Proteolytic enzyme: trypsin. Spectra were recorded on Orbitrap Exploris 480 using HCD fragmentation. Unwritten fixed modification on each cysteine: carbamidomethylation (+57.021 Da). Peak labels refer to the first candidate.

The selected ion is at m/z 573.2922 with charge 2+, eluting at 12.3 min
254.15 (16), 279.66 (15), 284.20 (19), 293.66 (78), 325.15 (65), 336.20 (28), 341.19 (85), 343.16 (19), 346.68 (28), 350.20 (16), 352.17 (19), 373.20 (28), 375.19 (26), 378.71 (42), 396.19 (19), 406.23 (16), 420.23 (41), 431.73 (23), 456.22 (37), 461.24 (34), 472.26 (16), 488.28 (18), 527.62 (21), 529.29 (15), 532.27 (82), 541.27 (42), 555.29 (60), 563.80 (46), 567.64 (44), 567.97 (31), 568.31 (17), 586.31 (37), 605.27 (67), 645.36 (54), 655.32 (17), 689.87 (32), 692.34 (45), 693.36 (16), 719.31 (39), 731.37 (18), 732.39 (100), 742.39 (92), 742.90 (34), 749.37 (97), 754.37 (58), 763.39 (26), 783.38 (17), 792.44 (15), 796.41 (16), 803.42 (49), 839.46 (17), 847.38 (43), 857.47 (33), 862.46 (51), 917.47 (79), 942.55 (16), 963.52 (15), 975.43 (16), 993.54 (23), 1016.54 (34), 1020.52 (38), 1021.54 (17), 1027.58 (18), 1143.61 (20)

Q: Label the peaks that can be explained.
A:
  461.24 y4
  532.27 y5 +A
  645.36 y6 +I
  732.39 y7 +S
  803.42 y8 +A
  917.47 y9 +N
  1016.54 y10 +V
  343.16 b3 +EVN
  325.15 b3-H2O
  396.19 b4-H2O

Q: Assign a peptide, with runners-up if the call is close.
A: EVNASIAANEK (very strong, 99%)
Apparently also in the isolation window: GLGAGANPEM[+15.9949]GR (2+, m/z 573.27): b7 541.27, y5 605.27, y6 719.31, y8 847.38, y10 975.43